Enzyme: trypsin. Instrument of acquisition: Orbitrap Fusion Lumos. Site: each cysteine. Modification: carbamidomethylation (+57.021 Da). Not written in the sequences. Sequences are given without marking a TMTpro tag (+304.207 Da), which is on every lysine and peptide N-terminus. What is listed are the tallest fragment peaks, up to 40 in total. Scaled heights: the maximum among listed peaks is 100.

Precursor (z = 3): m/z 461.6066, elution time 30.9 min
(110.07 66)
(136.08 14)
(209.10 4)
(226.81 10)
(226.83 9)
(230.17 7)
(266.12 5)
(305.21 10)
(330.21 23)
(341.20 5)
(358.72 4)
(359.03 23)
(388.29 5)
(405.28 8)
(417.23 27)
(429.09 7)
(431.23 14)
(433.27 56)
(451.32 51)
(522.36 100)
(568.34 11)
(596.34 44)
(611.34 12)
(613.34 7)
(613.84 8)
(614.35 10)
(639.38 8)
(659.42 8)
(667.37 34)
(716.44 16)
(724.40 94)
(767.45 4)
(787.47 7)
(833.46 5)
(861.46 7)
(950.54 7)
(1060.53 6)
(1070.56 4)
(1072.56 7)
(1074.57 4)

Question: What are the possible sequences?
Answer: QYAGHAK (confidence 99%)

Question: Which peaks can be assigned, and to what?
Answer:
522.36 → y2
724.40 → b4
110.07 → imm H
433.27 → b1
451.32 → y1
596.34 → b2
667.37 → b3
330.21 → y3 2+
716.44 → y4
431.23 → b5 2+
136.08 → imm Y
568.34 → a2
305.21 → tag ion
659.42 → y3
639.38 → a3
405.28 → a1
787.47 → y5
861.46 → b5
950.54 → y6
833.46 → a5
266.12 → int. AGH
358.72 → y4 2+
209.10 → int. HA

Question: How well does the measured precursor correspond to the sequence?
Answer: Since the calculated m/z is 461.6061, the error works out to +1.2 ppm.

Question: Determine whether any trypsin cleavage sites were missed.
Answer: There are none.

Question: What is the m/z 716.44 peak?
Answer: The peak at m/z 716.44 belongs to y4, i.e. the last 4 residues (GHAK), charge 1+.